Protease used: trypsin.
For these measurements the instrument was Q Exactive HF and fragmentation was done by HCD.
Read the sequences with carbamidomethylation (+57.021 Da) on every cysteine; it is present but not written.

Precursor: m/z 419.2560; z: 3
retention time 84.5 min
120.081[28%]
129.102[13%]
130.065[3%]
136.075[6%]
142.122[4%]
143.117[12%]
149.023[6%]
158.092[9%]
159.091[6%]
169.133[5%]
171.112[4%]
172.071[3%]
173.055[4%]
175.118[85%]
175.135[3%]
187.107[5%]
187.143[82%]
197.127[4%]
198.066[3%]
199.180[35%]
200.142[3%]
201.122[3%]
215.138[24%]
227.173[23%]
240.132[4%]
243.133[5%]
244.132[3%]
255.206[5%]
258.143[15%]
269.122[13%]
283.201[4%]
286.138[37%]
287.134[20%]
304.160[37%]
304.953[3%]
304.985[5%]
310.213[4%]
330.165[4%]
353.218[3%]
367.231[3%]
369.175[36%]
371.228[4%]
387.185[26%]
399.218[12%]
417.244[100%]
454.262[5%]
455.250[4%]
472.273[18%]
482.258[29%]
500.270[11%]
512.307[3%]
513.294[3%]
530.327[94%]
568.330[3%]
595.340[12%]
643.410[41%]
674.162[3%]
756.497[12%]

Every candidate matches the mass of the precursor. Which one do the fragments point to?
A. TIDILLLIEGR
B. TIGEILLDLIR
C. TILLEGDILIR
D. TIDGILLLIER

Option D.

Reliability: 99%
Assigned peaks: 175.12 [y1] | 304.16 [y2] | 417.24 [y3] | 530.33 [y4] | 643.41 [y5] | 756.50 [y6] | 215.14 [b2] | 330.17 [b3] | 387.19 [b4] | 500.27 [b5] | 158.09 [y1-17] | 287.13 [y2-17] | 512.31 [y9-18^2] | 197.13 [b2-18] | 369.18 [b4-18] | 482.26 [b5-18] | 595.34 [b6-18] | 187.14 [a2] | 472.27 [a5] | 143.12 [internal-GI-28] | 171.11 [internal-GI] | 173.06 [internal-DG] | 199.18 [internal-IL-28] | 227.17 [internal-IL] | 243.13 [internal-IE] | 286.14 [internal-IDG]